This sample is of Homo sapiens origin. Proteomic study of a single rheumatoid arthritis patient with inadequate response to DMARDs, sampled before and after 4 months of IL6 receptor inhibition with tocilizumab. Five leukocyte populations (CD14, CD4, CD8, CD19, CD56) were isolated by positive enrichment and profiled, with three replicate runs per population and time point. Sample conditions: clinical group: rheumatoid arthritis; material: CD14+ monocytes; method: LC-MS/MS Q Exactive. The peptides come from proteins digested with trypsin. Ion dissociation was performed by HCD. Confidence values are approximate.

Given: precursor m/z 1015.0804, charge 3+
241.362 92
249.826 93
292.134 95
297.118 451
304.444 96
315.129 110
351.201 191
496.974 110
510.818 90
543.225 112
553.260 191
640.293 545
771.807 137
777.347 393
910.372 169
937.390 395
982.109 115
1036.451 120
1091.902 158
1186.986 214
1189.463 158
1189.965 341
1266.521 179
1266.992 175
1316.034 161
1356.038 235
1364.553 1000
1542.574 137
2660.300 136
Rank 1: EGQPVC[Carbamidomethyl]SQRGEC[Carbamidomethyl]LC[Carbamidomethyl]GQC[Carbamidomethyl]VC[Carbamidomethyl]HSSDFGK isolated at M+1
Reliability: 75%
Next best: EGQPVC[Carbamidomethyl]SQRGEC[Carbamidomethyl]LC[Carbamidomethyl]GQ[Deamidated]C[Carbamidomethyl]VC[Carbamidomethyl]HSSDFGK (15%)
Source protein: Integrin beta-3 (ITGB3, P05106)
Fragment matches under the best match: y_3 +FGK (351.201), y_5 +SD (553.260), y_6 +S (640.293), y_7 +H (777.347), y_8 +C[Carbamidomethyl] (937.390), y_9 +V (1036.451), y_21++ (1266.521), y_22++ +V (1316.034), y_23++ +P (1364.553), b_3 +EGQ (315.129), y_23-NH3++ (1356.038), b_3-H2O (297.118)